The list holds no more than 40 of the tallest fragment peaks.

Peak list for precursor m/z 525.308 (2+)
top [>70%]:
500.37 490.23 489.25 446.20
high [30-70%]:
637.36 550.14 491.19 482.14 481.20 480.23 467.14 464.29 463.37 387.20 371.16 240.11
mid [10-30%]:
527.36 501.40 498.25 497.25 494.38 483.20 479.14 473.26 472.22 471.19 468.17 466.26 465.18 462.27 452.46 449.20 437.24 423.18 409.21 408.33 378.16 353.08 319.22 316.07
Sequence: S[+79.9663]GLLVLVIR (90%)
PTMs: phosphorylation on S1
Chemical formula: C45H85N12O14P
Calculated monoisotopic mass: 1048.6046 Da
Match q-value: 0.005
Organism: Homo sapiens
Stretches of unproven order: S1-V5, V7-R9
Assignments: b3-98 240.11; b4-98 353.08; y3 387.20; y4 500.37; y4 13C 501.40; b5 550.14

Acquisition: The sample under study is from Homo sapiens. Conditions of this sample: strain: HEK293 SHP2 knockout; material: cells; genotype: SHP2 C459S/D425A substrate-trapping mutant. Protease used: trypsin. MS instrument: LTQ Orbitrap Velos | fragmentation: CID. Fragment m/z values are accurate only to about 0.5.